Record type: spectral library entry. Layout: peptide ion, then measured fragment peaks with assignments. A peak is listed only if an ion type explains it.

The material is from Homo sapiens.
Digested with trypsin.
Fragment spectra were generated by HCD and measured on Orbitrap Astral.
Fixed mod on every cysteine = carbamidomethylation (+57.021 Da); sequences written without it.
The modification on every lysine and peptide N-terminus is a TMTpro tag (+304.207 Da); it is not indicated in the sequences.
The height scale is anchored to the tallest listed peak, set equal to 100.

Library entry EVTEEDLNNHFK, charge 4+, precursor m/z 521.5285
110.07 37 immonium H
120.08 6 immonium F
305.21 11 whole tag
368.23 26 y3++
406.26 11 a1+
434.26 100 b1+
451.32 65 y1+
473.75 30 y5-NH3++
482.27 15 y5++
533.32 55 b2+
550.61 7 y11+++
596.33 16 y7++
598.39 40 y2+
616.36 28 b3-H2O+
634.37 20 b3+
660.85 38 y8++
725.37 20 y9++
735.45 10 y3+
763.41 7 b4+
Probability: 99%